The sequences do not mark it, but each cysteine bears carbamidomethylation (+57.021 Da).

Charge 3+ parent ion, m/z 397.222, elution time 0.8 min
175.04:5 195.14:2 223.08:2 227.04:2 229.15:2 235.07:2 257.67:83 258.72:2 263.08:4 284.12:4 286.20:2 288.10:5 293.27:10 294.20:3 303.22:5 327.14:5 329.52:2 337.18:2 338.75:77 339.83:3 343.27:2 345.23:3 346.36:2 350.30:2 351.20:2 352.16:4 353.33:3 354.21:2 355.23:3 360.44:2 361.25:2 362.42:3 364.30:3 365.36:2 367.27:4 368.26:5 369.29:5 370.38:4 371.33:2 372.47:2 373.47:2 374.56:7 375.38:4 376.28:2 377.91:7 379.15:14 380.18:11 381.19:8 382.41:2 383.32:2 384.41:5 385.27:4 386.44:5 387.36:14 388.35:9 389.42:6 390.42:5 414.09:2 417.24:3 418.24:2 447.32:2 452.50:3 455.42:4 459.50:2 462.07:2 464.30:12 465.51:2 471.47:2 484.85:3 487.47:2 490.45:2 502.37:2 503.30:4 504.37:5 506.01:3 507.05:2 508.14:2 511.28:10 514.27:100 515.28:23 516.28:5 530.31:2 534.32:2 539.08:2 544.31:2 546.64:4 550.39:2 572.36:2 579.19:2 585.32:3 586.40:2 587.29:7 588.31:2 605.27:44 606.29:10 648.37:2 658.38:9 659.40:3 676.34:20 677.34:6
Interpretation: VYLASAAPEIR
Match probability: 0.99
Competing matches: none
Mods: none
Theoretical neutral mass: 1188.6503 Da
Matched intensity: 61%
Cleavages seen: 6 of 10
Observed mass: 1188.644 Da
Residues whose order the peaks leave open: V1-Y2, L3-A6
Annotated peaks: y1 (175.04), y2 (288.10), y3 (417.24), y4 (514.27), y4^2+ (257.67), y5 (585.32), y5^2+ (293.27), y9^2+ (464.30), b2 (263.08), b6 (605.27), b7 (676.34), b7^2+ (338.75), b8^2+ (387.36), b7-H2O (658.38), y4 13C (515.28), b6 13C (606.29), b7-H2O 13C (659.40), b7 13C (677.34)

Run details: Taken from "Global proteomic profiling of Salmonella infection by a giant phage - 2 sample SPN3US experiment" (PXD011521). Cells pelleted and boiled in SDS buffer; SDS-PAGE with six gel slices per lane; TCEP reduction, iodoacetamide alkylation, trypsin digestion; label-free HPLC-ESI-MS/MS on an LTQ Orbitrap Velos Pro. Cleaved with trypsin. The data come from LTQ Orbitrap Velos. Fragments were measured at unit resolution, so match them within 0.5 m/z.